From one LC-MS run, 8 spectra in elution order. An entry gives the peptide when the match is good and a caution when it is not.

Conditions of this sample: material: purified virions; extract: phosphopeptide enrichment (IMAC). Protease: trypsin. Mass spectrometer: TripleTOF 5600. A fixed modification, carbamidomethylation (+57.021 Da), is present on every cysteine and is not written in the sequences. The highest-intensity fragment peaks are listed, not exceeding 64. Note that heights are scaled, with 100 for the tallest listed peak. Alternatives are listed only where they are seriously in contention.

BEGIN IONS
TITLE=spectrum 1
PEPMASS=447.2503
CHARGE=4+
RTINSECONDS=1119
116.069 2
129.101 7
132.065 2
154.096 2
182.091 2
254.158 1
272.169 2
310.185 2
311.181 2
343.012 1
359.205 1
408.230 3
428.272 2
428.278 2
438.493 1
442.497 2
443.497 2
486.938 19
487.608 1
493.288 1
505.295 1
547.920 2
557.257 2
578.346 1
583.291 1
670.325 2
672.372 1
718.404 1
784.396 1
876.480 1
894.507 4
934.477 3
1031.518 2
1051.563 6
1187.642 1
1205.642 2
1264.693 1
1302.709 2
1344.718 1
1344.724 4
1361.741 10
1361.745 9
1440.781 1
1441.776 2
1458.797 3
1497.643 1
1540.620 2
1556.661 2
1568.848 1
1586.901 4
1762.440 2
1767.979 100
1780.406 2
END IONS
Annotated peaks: 272.17 (y2), 428.27 (y3), 784.40 (y7), 1051.56 (y10), 1264.69 (y12), 1361.74 (y13), 1458.80 (y14), 486.94 (y14^3+), 1586.90 (y15), 583.29 (y5-17), 670.33 (y6-17), 1344.72 (y13-17), 672.37 (y13-18^2+), 1440.78 (y14-18), 1441.78 (y14-17), 1568.85 (y15-18), 182.09 (b2-18), 310.19 (b3-18), 408.23 (b4-17), 718.40 (b7-17), 359.21 (b7-18^2+), 493.29 (b10-17^2+), 311.18 (PGR internal), 578.35 (PGRPLG internal)
First choice: QAKPPGRPLGPSGDRPR
P(correct): 0.99
Also possible: -
Mods: none
Calculated mass: 1784.9758 Da
Neutral mass: 1784.972 Da
Stretches of unproven order: Q1-A2, G6-R7, P8-G10, P11-D14, P16-R17

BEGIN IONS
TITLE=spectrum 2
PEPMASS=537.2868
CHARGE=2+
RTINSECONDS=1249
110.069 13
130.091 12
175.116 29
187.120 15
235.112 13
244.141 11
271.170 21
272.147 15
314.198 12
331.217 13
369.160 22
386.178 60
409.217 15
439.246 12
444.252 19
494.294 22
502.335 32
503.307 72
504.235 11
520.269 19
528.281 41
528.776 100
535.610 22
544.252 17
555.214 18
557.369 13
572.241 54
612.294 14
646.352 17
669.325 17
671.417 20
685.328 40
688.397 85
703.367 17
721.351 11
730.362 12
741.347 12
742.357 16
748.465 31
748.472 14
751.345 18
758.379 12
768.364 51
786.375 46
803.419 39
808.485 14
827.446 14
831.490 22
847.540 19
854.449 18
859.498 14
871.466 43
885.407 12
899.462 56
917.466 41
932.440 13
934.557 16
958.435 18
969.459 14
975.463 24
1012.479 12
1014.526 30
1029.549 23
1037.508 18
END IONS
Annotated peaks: 175.12 (y1), 502.34 (y4), 688.40 (y6), 803.42 (y7), 917.47 (y8), 386.18 (b3), 572.24 (b5), 685.33 (b6), 786.38 (b7), 899.46 (b8), 555.21 (b5-17), 768.36 (b7-18), 758.38 (a7), 871.47 (a8), 528.28 (parent-18^2+), 528.78 (parent-17^2+)
First choice: RNDGELTIR
P(correct): 0.95
Also possible: -
Mods: none
Calculated mass: 1072.5625 Da
Neutral mass: 1072.559 Da
Stretches of unproven order: G4-E5

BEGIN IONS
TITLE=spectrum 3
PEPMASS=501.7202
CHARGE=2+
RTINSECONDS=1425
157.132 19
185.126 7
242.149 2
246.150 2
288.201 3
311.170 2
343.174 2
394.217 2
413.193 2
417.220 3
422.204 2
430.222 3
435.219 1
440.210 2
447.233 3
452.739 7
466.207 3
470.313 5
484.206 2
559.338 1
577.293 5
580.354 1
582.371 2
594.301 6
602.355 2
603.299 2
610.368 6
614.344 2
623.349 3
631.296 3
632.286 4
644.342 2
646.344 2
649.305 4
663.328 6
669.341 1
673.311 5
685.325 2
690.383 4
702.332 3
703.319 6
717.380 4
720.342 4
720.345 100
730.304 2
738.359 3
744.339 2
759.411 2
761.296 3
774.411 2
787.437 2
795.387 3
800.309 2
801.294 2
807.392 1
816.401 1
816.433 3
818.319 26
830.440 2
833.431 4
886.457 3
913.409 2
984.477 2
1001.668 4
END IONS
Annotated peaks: 447.23 (y4), 594.30 (y5), 761.30 (y6), 818.32 (y7), 466.21 (y8^2+), 185.13 (b2), 242.15 (b3), 913.41 (b8), 663.33 (y6-98), 720.34 (y7-98), 800.31 (y7-18), 801.29 (y7-17), 833.43 (y8-98), 417.22 (y8-98^2+), 311.17 (b4-98), 614.34 (b6-98), 157.13 (a2), 452.74 (parent-98^2+)
First choice: ALGS(+79.97)FRSNA
P(correct): 0.98
Also possible: -
Mods: phosphorylation on S4
Calculated mass: 1001.4332 Da
Neutral mass: 1001.426 Da
Stretches of unproven order: R6-N8

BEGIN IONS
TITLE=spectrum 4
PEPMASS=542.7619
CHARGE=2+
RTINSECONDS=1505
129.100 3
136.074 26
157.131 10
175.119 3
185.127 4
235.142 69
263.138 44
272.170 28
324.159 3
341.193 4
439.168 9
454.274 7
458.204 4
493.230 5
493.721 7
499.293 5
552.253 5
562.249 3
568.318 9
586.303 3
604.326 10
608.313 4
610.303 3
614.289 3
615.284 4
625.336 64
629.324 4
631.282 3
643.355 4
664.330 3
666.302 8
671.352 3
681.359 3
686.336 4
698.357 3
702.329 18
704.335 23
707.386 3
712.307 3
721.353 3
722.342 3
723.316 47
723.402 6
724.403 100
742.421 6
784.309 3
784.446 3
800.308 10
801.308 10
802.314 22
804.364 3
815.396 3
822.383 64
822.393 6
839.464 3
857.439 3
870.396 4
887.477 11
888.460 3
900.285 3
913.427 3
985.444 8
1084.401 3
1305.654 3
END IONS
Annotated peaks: 175.12 (y1), 272.17 (y2), 439.17 (y3), 552.25 (y4), 666.30 (y5), 723.32 (y6), 822.38 (y7), 985.44 (y8), 493.23 (y8^2+), 263.14 (b2), 341.19 (y3-98), 454.27 (y4-98), 568.32 (y5-98), 625.34 (y6-98), 724.40 (y7-98), 804.36 (y7-18), 887.48 (y8-98), 629.32 (b6-17), 235.14 (a2), 136.07 (imm. Y)
First choice: VYVGNLS(+79.97)PR
P(correct): 0.99
Also possible: -
Mods: phosphorylation on S7
Calculated mass: 1083.5114 Da
Neutral mass: 1083.509 Da
Stretches of unproven order: none

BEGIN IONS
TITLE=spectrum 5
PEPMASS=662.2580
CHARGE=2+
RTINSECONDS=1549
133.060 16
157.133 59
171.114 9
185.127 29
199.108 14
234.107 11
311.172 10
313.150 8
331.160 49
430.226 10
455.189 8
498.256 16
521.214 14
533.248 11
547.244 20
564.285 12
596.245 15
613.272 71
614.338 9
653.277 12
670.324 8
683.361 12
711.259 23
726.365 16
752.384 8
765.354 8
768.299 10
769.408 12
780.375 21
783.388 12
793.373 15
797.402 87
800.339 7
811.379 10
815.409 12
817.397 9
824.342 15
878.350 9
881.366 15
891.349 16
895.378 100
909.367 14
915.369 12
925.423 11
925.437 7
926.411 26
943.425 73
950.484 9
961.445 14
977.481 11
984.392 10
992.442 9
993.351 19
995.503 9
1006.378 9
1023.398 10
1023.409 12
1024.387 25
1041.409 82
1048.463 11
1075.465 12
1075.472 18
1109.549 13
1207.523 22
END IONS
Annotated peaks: 133.06 (y1), 234.11 (y2), 331.16 (y3), 768.30 (y6), 915.37 (y7), 185.13 (b2), 993.35 (b8), 313.15 (y3-18), 670.32 (y6-98), 817.40 (y7-98), 984.39 (y8-98), 1041.41 (y9-98), 521.21 (y9-98^2+), 311.17 (b4-98), 614.34 (b6-98), 895.38 (b8-98), 547.24 (b10-98^2+), 157.13 (a2), 613.27 (parent-98^2+), 171.11 (LG internal), 199.11 (PT internal)
First choice: ALGS(+79.97)FRS(+79.97)NPTN
P(correct): 0.99
Also possible: -
Mods: phosphorylation on S4 and phosphorylation on S7
Calculated mass: 1322.5057 Da
Neutral mass: 1322.501 Da
Stretches of unproven order: A1-L2, G3-S4, R6-N8

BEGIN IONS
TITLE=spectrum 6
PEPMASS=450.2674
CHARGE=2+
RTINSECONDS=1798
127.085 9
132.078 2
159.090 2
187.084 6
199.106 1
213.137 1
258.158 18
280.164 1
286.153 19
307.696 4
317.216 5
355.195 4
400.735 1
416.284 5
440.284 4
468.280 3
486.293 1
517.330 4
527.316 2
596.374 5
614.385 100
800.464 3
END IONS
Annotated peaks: 317.22 (y3), 416.28 (y4), 517.33 (y5), 614.39 (y6), 307.70 (y6^2+), 800.46 (y7), 400.74 (y7^2+), 286.15 (b2), 596.37 (y6-18), 258.16 (a2), 199.11 (PT internal), 355.20 (PTVG internal), 468.28 (PTVGL internal), 159.09 (imm. W)
First choice: VWPTVGLK
P(correct): 0.95
Also possible: -
Mods: none
Calculated mass: 898.5276 Da
Neutral mass: 898.520 Da
Stretches of unproven order: G6-K8

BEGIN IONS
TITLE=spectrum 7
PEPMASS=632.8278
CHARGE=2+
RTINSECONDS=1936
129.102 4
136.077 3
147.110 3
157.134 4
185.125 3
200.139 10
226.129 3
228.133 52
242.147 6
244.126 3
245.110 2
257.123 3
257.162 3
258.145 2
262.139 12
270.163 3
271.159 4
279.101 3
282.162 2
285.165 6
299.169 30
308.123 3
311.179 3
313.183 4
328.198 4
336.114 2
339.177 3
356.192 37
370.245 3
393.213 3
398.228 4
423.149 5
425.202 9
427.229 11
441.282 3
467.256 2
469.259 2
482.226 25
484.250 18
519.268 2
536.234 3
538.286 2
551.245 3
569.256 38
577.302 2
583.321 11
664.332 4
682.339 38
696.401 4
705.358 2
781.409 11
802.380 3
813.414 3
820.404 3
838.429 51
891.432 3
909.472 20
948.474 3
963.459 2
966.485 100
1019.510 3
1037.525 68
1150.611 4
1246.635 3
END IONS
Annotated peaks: none made
First choice: unassigned
Neutral mass: 1263.641 Da

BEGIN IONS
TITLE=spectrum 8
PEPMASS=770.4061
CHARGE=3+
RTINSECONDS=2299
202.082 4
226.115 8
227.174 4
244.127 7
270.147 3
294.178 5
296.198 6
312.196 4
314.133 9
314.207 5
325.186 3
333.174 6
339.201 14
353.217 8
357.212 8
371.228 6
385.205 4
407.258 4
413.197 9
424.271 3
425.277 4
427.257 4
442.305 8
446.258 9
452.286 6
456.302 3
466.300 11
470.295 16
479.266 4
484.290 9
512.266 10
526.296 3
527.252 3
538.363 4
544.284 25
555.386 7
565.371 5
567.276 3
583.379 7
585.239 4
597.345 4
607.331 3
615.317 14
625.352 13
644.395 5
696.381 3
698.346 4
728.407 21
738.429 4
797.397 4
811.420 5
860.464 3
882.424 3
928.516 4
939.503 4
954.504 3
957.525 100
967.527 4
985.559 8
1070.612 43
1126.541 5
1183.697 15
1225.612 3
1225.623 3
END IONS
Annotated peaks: 544.28 (y5), 615.32 (y6), 728.41 (y7), 928.52 (y9), 985.56 (y10), 1183.70 (y12), 202.08 (b2), 1126.54 (b11), 1225.61 (b12), 527.25 (y5-17), 967.53 (y10-18)
First choice: SNLNPSEVGDIVVGTVLAPGSQR
P(correct): 0.90
Also possible: -
Mods: none
Calculated mass: 2308.2023 Da
Neutral mass: 2308.196 Da
Stretches of unproven order: S1-N2, L3-I11, T15-V16, P19-R23